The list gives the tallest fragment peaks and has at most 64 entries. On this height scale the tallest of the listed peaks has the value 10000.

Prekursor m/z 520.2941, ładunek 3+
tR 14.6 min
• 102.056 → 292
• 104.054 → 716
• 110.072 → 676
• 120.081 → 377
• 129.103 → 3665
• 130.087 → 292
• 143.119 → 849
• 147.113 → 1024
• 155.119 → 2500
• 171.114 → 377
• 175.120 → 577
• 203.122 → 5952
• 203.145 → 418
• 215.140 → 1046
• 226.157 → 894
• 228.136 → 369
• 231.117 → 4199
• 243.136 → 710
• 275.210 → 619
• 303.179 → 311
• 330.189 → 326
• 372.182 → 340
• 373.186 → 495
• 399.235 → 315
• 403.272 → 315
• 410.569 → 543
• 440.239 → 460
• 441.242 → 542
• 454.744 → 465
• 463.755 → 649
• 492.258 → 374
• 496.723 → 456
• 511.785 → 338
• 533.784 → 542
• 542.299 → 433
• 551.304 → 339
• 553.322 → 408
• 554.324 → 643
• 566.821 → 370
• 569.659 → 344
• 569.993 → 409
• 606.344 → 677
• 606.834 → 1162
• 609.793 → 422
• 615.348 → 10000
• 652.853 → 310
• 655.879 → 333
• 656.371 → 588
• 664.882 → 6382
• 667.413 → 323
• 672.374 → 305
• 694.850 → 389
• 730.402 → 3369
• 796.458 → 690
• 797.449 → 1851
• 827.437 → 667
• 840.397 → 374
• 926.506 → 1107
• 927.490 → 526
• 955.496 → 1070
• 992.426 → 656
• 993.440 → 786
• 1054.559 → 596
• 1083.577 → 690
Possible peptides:
#1 VMVPTRLTEEQKK | confident, 99%
Mods: none; Formula: C67H119N19O21S; Calculated monoisotopic mass: 1557.8549 Da; Intensity explained: 63%; Bond coverage: 8 of 12; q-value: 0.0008; Protein match: Chaperone protein DnaJ (dnaJ, A0A1M6AB14); Location: 336-348; Observed mass: 1557.860 Da; Residues the ladder does not order: T5-L7, T8-E10
Labelled peaks:
y10(2+): 615.35
y11(2+): 664.88
a2: 203.12
b2: 231.12
y1-18: 129.10
y12(2+): 730.40
y10-17(2+): 606.83
int. LT: 215.14
y1: 147.11
immonium M: 104.05
y10-18(2+): 606.34
y2: 275.21
y11-17(2+): 656.37
y10(3+): 410.57
y6-17(2+): 373.19
y9(2+): 566.82
y11-18(2+): 655.88
b3: 330.19
b7(2+): 399.24
y3: 403.27
immonium E: 102.06
y1-17: 130.09

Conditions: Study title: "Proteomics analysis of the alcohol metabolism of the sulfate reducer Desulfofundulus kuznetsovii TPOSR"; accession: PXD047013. The biological source of the sample is Desulfofundulus sp. TPOSR. Experimental condition: strain: TPOSR (DSM 110707); genome: GCF_011393055.1; material: cells; treatment: lactate (20 mM) as electron donor; time: mid-exponential phase. The enzyme used for digestion was trypsin. Instrument = Orbitrap Exploris 480; fragmentation = HCD.